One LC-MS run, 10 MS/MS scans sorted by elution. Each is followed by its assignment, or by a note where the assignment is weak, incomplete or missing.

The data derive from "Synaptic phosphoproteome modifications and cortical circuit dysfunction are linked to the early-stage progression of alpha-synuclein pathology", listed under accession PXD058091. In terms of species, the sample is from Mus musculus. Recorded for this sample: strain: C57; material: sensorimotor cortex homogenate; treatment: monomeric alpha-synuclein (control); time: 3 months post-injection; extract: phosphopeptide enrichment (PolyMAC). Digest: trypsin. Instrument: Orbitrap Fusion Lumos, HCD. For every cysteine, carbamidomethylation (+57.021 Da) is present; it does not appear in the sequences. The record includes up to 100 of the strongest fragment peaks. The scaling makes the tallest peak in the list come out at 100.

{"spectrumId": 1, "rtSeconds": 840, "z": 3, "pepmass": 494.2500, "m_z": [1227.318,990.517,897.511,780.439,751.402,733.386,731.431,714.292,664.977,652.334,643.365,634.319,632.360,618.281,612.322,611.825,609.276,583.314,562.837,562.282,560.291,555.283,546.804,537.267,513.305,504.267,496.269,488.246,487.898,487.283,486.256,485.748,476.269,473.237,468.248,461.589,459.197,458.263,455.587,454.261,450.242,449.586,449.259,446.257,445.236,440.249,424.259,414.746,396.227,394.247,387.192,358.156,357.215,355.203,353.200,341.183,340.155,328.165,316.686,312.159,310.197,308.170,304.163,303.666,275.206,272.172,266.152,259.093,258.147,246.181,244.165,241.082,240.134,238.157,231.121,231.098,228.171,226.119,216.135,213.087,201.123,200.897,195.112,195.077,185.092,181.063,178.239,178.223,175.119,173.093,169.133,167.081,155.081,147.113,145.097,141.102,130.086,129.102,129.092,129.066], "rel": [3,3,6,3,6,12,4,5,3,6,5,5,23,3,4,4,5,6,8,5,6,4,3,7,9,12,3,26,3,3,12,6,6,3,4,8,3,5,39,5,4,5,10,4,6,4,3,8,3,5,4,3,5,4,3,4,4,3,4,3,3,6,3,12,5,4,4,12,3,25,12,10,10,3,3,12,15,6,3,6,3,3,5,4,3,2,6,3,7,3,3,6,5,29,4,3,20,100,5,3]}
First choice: EEVKS[Phospho]PVKEEVK (very high, 99%)
Calculated mass: 1479.7222 Da | Share of listed intensity explained: 56% | Measured neutral mass: 1479.728 Da
Interpreted peaks: y1-H2O+ 129.102, y1-NH3+ 130.086, y1+ 147.113, y2-H2O+ 228.171, a2+ 231.098, b2-H2O+ 241.082, y2+ 246.181, b2+ 259.093, y5-NH3++ 308.170, y5++ 316.686, b3-H2O+ 340.155, y3-H2O+ 357.215, b3+ 358.156, y7++ 414.746, b8-H3PO4++ 440.249, y8-H3PO4++ 449.259, a4+ 458.263, prec-H3PO4+++ 461.589, b4-H2O+ 468.248, b4+ 486.256, prec-H2O+++ 488.246, y4+ 504.267, y9-H3PO4++ 513.305, b5-H3PO4+ 555.283, y9++ 562.282, y10-H3PO4++ 562.837, b10-H2O++ 609.276, y10++ 611.825, y10++ iso1 612.322, b10++ 618.281, y5+ 632.360, b6-H3PO4+ 652.334, y6+ 731.431, b7-H3PO4+ 751.402, y8-H3PO4+ 897.511

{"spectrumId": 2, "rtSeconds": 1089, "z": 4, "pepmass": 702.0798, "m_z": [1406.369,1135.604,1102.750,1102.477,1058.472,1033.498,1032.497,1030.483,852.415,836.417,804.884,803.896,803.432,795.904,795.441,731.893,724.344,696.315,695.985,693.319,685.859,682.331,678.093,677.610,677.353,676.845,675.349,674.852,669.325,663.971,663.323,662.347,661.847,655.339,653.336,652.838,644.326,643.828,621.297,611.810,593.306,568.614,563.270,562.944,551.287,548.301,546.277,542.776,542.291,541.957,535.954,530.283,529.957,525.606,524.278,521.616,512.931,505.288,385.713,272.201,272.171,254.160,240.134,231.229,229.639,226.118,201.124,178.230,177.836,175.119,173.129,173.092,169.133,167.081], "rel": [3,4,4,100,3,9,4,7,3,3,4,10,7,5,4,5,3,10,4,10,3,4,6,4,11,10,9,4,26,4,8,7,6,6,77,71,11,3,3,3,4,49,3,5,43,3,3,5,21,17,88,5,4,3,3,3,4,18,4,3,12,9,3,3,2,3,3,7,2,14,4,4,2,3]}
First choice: TAAGQEESGRDPRPAT[Phospho]PSGGREETLR (moderate, 70%); TAAGQEESGRDPRPATPSGGREET[Phospho]LR (very low, 15%); something else (very low, 15%)
Measured neutral mass: 2804.290 Da
Interpreted peaks for the leading candidate: b2+ 173.092, y1+ 175.119, b3-H2O+ 226.118, y10-NH3++ 542.776, y10++ 551.287, y15+++ 568.614, y13-H3PO4++ 676.845, y6+ 803.432, y14++ 803.896, y15++ 852.415, b11+ 1102.477

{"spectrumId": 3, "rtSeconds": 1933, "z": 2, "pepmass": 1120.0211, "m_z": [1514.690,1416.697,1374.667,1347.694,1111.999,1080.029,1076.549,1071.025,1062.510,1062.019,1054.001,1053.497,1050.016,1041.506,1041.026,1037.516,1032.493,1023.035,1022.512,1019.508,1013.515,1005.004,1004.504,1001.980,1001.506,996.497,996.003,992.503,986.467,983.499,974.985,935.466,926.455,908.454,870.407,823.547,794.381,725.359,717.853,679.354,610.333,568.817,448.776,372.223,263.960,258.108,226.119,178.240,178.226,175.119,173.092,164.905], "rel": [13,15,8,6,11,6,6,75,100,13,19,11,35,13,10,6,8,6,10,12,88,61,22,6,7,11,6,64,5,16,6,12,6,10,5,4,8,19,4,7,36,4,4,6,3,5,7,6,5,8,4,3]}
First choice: DPLGARDS[Phospho]PGRESQYQNLR (high, 85%); something else (very low, 15%)
Calculated mass: 2238.0179 Da | Share of listed intensity explained: 51% | Measured neutral mass: 2238.028 Da
Interpreted peaks: y1+ 175.119, b6+ 610.333, b7+ 725.359, b8-H3PO4+ 794.381, b16-H3PO4++ 870.407, y7+ 908.454, y18-H3PO4++ 1013.515, y8-H2O+ 1019.508, y8+ 1037.516, y18-H2O++ 1053.497, y18-NH3++ 1054.001, y18++ 1062.510, prec-H3PO4++ 1071.025, y11+ 1347.694, y12-H3PO4+ 1416.697, y12+ 1514.690

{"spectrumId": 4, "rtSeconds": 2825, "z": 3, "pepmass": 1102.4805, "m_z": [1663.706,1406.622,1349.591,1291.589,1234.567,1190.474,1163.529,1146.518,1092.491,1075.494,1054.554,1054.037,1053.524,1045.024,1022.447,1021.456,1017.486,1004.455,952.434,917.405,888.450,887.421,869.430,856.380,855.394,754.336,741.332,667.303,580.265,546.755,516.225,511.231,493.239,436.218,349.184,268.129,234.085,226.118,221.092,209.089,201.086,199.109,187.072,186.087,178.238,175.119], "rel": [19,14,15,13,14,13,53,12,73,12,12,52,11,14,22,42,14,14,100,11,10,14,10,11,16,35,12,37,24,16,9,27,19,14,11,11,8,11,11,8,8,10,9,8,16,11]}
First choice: YGVGEAGPGVETGEAGLGGGSGGGAAAS[Phospho]PTSSSGSSSR (high, 90%)
Calculated mass: 3304.4117 Da | Share of listed intensity explained: 66% | Measured neutral mass: 3304.420 Da
Interpreted peaks: y1+ 175.119, int(GGA) 186.087, int(GE) 187.072, int(PT) 199.109, int(EA) 201.086, b2+ 221.092, int(AGP) 226.118, y3+ 349.184, y4+ 436.218, y5+ 493.239, y11-H3PO4++ 511.231, y12-H3PO4++ 546.755, y6+ 580.265, y7+ 667.303, y8+ 754.336, y9+ 855.394, b10-H2O+ 869.430, b10+ 887.421, y10+ 952.434, y11-H3PO4+ 1021.456, y12-H3PO4+ 1092.491, y13-H3PO4+ 1163.529, y12+ 1190.474, y14-H3PO4+ 1234.567, y15-H3PO4+ 1291.589

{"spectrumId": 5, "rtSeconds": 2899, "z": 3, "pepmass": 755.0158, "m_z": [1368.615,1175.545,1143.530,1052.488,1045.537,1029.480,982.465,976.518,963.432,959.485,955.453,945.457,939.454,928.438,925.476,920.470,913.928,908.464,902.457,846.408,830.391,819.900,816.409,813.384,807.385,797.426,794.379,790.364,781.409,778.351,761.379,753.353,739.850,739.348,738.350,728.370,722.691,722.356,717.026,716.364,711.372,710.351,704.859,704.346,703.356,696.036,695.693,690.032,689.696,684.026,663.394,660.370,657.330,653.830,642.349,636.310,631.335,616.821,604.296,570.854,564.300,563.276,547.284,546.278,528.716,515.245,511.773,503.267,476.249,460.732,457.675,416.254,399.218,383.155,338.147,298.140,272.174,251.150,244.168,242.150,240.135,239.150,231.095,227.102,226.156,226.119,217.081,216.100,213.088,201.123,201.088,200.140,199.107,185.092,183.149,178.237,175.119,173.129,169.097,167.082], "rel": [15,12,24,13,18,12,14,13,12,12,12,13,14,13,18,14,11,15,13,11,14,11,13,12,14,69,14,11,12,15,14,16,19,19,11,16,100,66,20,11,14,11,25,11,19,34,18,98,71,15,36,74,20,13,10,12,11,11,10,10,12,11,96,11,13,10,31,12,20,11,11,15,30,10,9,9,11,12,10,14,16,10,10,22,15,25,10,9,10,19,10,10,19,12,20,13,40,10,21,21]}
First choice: GPLGLRS[Phospho]PSES[Phospho]PQHIAATER (very high, 98%)
Calculated mass: 2262.0195 Da | Share of listed intensity explained: 36% | Measured neutral mass: 2262.026 Da
Interpreted peaks: y1+ 175.119, y7++ 399.218, y4+ 476.249, y9++ 511.773, y10-H3PO4++ 546.278, y5+ 547.284, y6+ 660.370, b7-H3PO4+ 663.394, int(PLGLRS[Phospho]) 704.346, prec-H3PO4+++ 722.356, prec-H3PO4+++ iso1 722.691, b14-H3PO4++ 753.353, b7+ 761.379, y7+ 797.426, y8-NH3+ 908.464, y8+ 925.476, b9-NH3+ 928.438, b9+ 945.457, b10-H3PO4+ 976.518, b11-H3PO4+ 1143.530

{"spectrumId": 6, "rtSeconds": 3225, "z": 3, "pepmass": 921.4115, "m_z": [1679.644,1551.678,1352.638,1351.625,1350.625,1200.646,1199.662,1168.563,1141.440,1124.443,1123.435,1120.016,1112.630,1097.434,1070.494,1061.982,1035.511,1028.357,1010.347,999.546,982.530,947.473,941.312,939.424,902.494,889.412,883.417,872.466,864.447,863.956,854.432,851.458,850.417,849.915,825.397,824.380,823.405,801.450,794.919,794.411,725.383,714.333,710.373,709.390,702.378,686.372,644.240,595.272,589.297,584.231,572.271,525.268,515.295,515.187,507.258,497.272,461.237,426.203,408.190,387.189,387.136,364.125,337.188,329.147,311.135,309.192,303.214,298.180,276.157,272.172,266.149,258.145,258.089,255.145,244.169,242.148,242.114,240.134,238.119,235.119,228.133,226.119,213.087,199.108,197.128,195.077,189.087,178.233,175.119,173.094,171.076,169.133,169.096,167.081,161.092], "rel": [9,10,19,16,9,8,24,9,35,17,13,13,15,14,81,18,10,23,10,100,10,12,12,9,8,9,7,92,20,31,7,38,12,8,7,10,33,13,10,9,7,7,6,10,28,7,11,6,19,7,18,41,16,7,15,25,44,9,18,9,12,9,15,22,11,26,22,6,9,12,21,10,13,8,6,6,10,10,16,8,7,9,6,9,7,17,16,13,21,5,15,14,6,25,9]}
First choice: STAS[Phospho]PVPCEEQCHSLPTVLQGQEK (high, 95%)
Calculated mass: 2761.2088 Da | Share of listed intensity explained: 36% | Measured neutral mass: 2761.213 Da
Interpreted peaks: a2+ 161.092, b2-H2O+ 171.076, b2+ 189.087, b3-H2O+ 242.114, y2-H2O+ 258.145, y2+ 276.157, b4-H3PO4+ 329.147, int(S[Phospho]PV) 364.125, int(PCE) 387.136, y3-NH3+ 387.189, b5-H3PO4+ 426.203, y4+ 461.237, b6-H3PO4+ 525.268, y5-NH3+ 572.271, y5+ 589.297, y6+ 702.378, y7+ 801.450, y8+ 902.494, y9-NH3+ 982.530, y9+ 999.546, y18-NH3++ 1061.982, y18++ 1070.494, y10+ 1112.630, y20++ 1168.563, y11+ 1199.662

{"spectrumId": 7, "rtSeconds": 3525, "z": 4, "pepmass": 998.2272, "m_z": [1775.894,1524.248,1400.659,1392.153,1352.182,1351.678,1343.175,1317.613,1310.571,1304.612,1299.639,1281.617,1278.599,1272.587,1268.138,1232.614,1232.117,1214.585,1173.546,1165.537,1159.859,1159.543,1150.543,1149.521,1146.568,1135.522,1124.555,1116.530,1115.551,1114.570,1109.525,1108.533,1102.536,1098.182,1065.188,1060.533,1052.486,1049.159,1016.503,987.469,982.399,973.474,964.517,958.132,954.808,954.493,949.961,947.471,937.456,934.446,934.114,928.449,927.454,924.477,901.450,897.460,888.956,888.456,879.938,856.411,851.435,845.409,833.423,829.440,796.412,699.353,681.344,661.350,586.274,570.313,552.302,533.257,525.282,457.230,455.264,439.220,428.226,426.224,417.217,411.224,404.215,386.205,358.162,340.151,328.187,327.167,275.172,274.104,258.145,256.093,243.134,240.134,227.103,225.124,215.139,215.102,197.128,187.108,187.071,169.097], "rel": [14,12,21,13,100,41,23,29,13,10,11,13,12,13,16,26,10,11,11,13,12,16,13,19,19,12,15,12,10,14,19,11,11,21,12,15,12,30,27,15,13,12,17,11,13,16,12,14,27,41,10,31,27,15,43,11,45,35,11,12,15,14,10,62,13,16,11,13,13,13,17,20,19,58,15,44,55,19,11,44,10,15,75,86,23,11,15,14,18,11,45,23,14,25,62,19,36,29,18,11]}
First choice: EIDVLEFGESAPAASKENSAAPSPGRPQSAS[Phospho]PAKEEQK (moderate, 75%); EIDVLEFGESAPAASKENSAAPSPGRPQS[Phospho]ASPAKEEQK (very low, 15%)
Measured neutral mass: 3988.880 Da
Interpreted peaks for the leading candidate: a2+ 215.139, b2-H2O+ 225.124, int(APA) 240.134, b2+ 243.134, int(GES-H2O) 256.093, y2-NH3+ 258.145, int(GES) 274.104, y2+ 275.172, int(SAPA) 327.167, int(IDV) 328.187, b3-H2O+ 340.151, b3+ 358.162, y3-H2O+ 386.205, y3+ 404.215, b4-H2O+ 439.220, int(PAASK) 455.264, b4+ 457.230, y4+ 533.257, b5-H2O+ 552.302, b5+ 570.313, y5+ 661.350, b6-H2O+ 681.344, b6+ 699.353, y15-H3PO4++ 796.412, y7+ 829.440, y15++ 845.409, y17-H3PO4++ 888.456, y17-H3PO4++ iso1 888.956, y17-H2O++ 928.449, y27+++ 934.114, y22-H3PO4++ 1124.555, y22++ 1173.546, y24-H3PO4++ 1232.117, y24-H3PO4++ iso1 1232.614, y24-NH3++ 1272.587, y27-H3PO4++ 1351.678, y27-H3PO4++ iso1 1352.182, y27-NH3++ 1392.153, y27++ 1400.659, y17-H3PO4+ 1775.894

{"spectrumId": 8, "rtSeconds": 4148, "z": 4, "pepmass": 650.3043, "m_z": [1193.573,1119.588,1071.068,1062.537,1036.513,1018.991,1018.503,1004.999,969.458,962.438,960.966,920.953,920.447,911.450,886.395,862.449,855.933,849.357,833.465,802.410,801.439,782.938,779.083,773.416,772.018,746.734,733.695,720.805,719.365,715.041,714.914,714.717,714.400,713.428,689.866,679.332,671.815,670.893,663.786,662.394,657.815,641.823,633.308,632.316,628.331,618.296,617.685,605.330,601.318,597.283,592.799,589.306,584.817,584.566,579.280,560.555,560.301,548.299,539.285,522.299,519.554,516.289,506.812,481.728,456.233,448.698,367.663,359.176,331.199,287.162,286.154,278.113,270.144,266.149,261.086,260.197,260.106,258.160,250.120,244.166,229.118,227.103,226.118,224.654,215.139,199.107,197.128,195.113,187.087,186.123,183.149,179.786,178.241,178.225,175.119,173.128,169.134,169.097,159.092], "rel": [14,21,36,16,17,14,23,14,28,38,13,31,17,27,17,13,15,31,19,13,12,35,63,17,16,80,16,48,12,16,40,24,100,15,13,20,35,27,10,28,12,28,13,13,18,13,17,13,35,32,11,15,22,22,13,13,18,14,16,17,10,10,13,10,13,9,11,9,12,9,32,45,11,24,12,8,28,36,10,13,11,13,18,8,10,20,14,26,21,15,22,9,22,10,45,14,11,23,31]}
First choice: MQVPTAEEMSSLTPESS[Phospho]PELAKR (low, 55%); MQVPTAEEMSSLTPES[Phospho]SPELAKR (very low, 35%)
Measured neutral mass: 2597.188 Da
Interpreted peaks for the leading candidate: y1+ 175.119, b2+ 260.106, b3+ 359.176, b4+ 456.233, y10-H3PO4++ 548.299, y10++ 597.283, y6+ 713.428, b8+ 886.395, y10+ 1193.573

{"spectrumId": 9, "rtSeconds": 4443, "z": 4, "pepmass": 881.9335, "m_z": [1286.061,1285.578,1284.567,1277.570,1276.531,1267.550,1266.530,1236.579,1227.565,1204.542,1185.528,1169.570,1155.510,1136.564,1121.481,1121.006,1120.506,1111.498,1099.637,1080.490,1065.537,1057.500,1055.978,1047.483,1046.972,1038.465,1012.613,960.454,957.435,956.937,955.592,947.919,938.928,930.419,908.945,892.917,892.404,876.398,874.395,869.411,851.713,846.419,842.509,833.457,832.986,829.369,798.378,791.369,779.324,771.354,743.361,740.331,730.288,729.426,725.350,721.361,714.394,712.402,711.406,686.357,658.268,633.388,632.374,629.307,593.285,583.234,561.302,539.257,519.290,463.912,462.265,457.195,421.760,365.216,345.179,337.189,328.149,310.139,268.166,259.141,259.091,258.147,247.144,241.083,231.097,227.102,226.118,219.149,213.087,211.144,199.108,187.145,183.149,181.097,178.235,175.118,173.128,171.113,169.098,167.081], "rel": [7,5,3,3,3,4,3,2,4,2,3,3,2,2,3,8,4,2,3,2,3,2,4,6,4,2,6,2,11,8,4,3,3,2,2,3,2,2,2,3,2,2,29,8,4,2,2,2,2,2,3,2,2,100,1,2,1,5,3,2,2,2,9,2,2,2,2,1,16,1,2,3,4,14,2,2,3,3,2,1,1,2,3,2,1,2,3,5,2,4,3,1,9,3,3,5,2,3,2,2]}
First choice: FVSDS[Phospho]PKDAKEPLSTTEPTEEGSGILPLGSVTR (moderate, 75%); FVS[Phospho]DSPKDAKEPLSTTEPTEEGSGILPLGSVTR (very low, 20%)
Measured neutral mass: 3523.705 Da
Interpreted peaks for the leading candidate: int(GI) 171.113, y1+ 175.118, int(PT-H2O) 181.097, int(PL-CO) 183.149, int(PT) 199.108, int(PL) 211.144, int(TE-H2O) 213.087, a2+ 219.149, int(EP) 227.102, int(TE) 231.097, int(EE-H2O) 241.083, b2+ 247.144, int(KE) 258.147, int(EE) 259.091, y2-NH3+ 259.141, int(PLG) 268.166, int(TEP-H2O) 310.139, int(TEP) 328.149, int(GSVT) 345.179, y7++ 365.216, y8++ 421.760, int(EPTE) 457.195, y4+ 462.265, y5+ 519.290, y6+ 632.374, y7-H2O+ 711.406, y7-NH3+ 712.402, y7+ 729.426, b7-H3PO4+ 743.361, b14++ 791.369, y8+ 842.509, b16++ 892.404, b17-H2O++ 947.919, y9+ 955.592, b17++ 956.937, b17++ iso1 957.435, y10+ 1012.613, b19-H2O++ 1046.972, b19-NH3++ 1047.483, b19++ 1055.978, y11+ 1099.637, b20-H2O++ 1111.498, b20++ 1120.506, b20++ iso1 1121.006, b10+ 1155.510, b22-H2O++ 1204.542, b24-H3PO4++ 1236.579, b11-H2O+ 1266.530, b11+ 1284.567, b24++ 1285.578

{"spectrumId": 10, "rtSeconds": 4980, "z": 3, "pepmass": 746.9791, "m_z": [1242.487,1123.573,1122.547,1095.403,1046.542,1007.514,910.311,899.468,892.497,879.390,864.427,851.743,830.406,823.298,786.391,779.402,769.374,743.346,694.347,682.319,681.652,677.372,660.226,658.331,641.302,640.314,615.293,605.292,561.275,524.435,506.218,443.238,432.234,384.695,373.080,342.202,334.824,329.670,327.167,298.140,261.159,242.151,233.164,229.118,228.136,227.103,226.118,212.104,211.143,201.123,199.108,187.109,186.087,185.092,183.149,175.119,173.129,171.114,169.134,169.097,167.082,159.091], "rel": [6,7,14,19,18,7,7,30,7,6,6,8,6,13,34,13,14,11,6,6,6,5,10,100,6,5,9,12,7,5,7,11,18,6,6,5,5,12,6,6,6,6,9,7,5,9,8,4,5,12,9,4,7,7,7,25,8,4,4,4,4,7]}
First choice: LSDCS[Phospho]DYSGQFLQPEAWR (moderate, 65%); LSDCSDYS[Phospho]GQFLQPEAWR (very low, 20%); LS[Phospho]DCSDYSGQFLQPEAWR (very low, 15%)
Measured neutral mass: 2237.915 Da
Interpreted peaks for the leading candidate: imm W 159.091, a2+ 173.129, y1+ 175.119, int(GQ) 186.087, int(PE-CO) 199.108, b2+ 201.123, int(QP) 226.118, int(PE) 227.103, int(FL-CO) 233.164, int(LQ) 242.151, int(FL) 261.159, b3-H2O+ 298.140, y5++ 329.670, y6-H2O++ 384.695, y3+ 432.234, y4+ 561.275, y5-H2O+ 640.314, y5-NH3+ 641.302, y5+ 658.331, b6-H3PO4+ 660.226, y6-NH3+ 769.374, y6+ 786.391, b7-H3PO4+ 823.298, y7+ 899.468, b8-H3PO4+ 910.311, y8+ 1046.542, b10-H3PO4+ 1095.403, b11-H3PO4+ 1242.487